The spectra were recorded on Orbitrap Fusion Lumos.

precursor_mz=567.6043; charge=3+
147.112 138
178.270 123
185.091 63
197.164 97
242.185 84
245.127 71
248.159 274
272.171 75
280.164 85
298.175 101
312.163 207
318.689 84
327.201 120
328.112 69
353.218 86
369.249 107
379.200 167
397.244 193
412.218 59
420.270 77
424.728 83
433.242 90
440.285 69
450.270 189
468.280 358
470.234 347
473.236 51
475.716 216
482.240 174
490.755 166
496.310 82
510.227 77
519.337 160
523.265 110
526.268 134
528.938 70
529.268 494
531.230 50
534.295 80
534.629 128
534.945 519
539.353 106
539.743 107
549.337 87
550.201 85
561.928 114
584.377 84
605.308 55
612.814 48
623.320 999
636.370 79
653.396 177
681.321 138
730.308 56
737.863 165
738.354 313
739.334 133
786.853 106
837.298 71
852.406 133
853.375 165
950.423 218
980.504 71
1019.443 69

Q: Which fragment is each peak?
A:
| m/z | ion |
|---|---|
| 147.112 | y1 |
| 248.159 | y2 |
| 379.200 | y3 |
| 526.268 | y4 |
| 623.320 | y5 |
| 312.163 | y5 2+ |
| 738.354 | y6 |
| 853.375 | y7 |
| 950.423 | y8 |
| 475.716 | y8 2+ |
| 730.308 | y12 2+ |
| 786.853 | y13 2+ |
| 242.185 | b2 |
| 584.377 | b5 |
| 539.743 | b9 2+ |
| 605.308 | y5-H2O |
| 1019.443 | y9-H3PO4 |
| 510.227 | y9-H3PO4 2+ |
| 681.321 | y12-H3PO4 2+ |
| 737.863 | y13-H3PO4 2+ |
| 653.396 | b6-H3PO4 |
| 327.201 | b6-H3PO4 2+ |
| 433.242 | b8-H3PO4 2+ |
| 980.504 | b9-H3PO4 |
| 490.755 | b9-H3PO4 2+ |
| 531.230 | b9-NH3 2+ |
| 612.814 | b11-H3PO4 2+ |
| 534.945 | precursor-H3PO4 3+ |
| 561.928 | precursor-NH3 3+ |
| 245.127 | internal-PF |
| 328.112 | internal-PDD |

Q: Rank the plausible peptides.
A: KIKVDS(+79.97)PDDPFMTK
Estimated confidence: 99%